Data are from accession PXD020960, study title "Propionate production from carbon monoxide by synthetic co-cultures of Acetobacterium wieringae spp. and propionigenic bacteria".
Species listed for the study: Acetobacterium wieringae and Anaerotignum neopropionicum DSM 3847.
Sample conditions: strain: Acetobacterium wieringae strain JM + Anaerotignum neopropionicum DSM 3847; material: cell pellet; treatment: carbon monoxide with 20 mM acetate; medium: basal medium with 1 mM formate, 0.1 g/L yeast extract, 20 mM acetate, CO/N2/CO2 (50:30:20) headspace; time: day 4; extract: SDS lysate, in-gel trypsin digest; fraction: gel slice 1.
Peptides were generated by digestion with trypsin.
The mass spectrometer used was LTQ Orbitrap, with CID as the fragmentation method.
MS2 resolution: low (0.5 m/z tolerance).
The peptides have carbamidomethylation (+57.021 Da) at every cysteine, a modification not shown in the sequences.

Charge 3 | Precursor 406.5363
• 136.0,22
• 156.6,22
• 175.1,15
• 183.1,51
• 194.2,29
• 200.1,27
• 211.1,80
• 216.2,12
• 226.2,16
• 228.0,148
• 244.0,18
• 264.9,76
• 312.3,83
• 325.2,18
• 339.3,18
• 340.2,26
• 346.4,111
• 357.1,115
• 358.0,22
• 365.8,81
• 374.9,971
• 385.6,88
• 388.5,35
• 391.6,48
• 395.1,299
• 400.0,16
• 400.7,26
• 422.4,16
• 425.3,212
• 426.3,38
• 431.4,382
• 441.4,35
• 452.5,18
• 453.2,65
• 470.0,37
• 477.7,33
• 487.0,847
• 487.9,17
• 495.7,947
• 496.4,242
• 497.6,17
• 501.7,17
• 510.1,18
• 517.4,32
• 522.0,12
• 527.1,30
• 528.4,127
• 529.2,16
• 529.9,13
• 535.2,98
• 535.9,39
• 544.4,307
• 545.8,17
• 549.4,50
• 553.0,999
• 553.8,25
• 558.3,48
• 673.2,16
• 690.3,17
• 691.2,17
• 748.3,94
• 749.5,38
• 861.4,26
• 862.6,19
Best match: LNELGYSEHR
Confidence: 0.99
Mods: none; Monoisotopic mass: 1216.5836 Da; Error: +2.8 ppm; Share of listed intensity explained: 71%; Cleavages seen: 7 of 9; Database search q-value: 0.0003; Observed mass: 1216.587 Da
Ions assigned:
* 136.0 = imm(Y)
* 156.6 = y2++
* 200.1 = a2
* 211.1 = b2-NH3
* 228.0 = b2
* 312.3 = y2
* 340.2 = b3-NH3
* 346.4 = y5++
* 357.1 = b3
* 358.0 = b3 13C
* 365.8 = y6-H2O++
* 374.9 = y6++
* 400.7 = parent-H2O+++
* 431.4 = y7++
* 453.2 = b4-NH3
* 487.0 = y8-H2O++
* 495.7 = y8++
* 527.1 = b5
* 528.4 = y4
* 529.2 = y4 13C
* 553.0 = y9++
* 748.3 = y6
* 749.5 = y6 13C
* 861.4 = y7